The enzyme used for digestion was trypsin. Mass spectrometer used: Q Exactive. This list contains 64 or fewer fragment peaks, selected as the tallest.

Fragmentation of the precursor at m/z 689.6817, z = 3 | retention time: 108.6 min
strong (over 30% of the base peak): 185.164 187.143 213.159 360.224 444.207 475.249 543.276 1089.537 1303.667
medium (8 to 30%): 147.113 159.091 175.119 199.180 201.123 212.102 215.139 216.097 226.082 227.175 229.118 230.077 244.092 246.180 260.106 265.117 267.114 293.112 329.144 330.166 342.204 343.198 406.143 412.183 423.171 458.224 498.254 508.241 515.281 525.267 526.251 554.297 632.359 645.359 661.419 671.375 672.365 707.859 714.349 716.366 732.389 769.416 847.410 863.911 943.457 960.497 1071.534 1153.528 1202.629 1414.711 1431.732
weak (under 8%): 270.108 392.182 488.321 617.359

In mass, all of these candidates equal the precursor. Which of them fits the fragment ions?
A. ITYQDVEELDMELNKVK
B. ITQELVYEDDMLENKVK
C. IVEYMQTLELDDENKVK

C
b and y ions matched to peaks: 4 for A, 6 for B and 14 for C.

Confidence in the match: almost certain, 98%
Annotated peaks:
- 147.113: y1
- 185.164: a2
- 213.159: b2
- 246.180: y2
- 342.204: b3
- 343.198: int(QTL)
- 392.182: int(VEY)
- 423.171: int(YMQ)
- 488.321: y4
- 617.359: y5
- 707.859: y12-NH3 2+
- 716.366: y12 2+
- 732.389: y6
- 847.410: y7
- 943.457: y8-NH3
- 960.497: y8
- 1071.534: y9-H2O
- 1089.537: y9
- 1202.629: y10
- 1303.667: y11
- 1414.711: y12-NH3
- 1431.732: y12